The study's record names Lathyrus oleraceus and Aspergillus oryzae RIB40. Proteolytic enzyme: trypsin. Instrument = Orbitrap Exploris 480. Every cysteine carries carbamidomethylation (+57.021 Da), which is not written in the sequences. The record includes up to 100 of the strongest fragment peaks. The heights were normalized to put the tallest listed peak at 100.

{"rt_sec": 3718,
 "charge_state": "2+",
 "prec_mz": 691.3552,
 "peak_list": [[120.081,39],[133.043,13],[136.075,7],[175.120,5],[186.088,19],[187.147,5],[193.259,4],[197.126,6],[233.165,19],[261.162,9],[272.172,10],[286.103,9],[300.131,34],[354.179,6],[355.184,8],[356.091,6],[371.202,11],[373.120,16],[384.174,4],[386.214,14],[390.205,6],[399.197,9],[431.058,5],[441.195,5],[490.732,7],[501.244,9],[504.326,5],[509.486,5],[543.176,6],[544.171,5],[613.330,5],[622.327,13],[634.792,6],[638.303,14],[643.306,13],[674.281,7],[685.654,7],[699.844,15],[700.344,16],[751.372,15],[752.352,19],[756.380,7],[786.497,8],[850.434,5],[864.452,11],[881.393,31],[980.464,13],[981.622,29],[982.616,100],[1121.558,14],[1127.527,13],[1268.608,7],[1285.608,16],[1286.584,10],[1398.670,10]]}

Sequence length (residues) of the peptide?
12 residues.

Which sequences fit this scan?
IFEQLEGMSLSK [very strong]

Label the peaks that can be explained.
{"120.08": "immonium F", "233.17": "a2", "261.16": "b2", "390.21": "b3", "622.33": "y6", "751.37": "y7", "864.45": "y8", "1121.56": "y10"}